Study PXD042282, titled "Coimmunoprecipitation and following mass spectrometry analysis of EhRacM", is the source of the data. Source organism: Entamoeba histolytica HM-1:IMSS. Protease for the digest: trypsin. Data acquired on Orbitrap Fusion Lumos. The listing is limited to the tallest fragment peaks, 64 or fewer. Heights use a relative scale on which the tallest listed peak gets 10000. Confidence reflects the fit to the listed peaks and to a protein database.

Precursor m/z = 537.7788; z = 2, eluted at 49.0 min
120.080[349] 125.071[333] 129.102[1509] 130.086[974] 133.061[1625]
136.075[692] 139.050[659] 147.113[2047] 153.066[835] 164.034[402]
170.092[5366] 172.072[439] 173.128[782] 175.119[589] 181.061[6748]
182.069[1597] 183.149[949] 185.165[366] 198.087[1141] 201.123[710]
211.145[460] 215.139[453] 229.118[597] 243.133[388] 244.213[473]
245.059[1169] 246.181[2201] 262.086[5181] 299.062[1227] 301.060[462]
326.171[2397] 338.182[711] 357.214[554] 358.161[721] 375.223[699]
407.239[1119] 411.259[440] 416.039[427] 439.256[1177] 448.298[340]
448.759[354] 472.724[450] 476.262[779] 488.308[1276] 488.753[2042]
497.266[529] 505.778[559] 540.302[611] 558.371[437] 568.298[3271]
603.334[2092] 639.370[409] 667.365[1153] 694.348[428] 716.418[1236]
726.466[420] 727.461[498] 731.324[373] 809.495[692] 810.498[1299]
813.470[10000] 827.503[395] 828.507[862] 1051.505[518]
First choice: NM(ox)PIDLEVK, confident
Modified residues: oxidation on M2 | Bond coverage: 7 of 8 | Organism: Entamoeba histolytica
Annotation: [(147.11, "y1"), (246.18, "y2"), (375.22, "y3"), (488.31, "y4"), (603.33, "y5"), (716.42, "y6"), (813.47, "y7"), (407.24, "y7²⁺"), (262.09, "b2"), (129.10, "y1-H2O"), (130.09, "y1-NH3"), (357.21, "y3-H2O"), (198.09, "b2-CH4SO"), (245.06, "b2-NH3"), (505.78, "p-CH4SO²⁺"), (326.17, "PID internal"), (358.16, "DLE internal"), (439.26, "PIDL internal"), (568.30, "PIDLE internal"), (667.37, "PIDLEV internal")]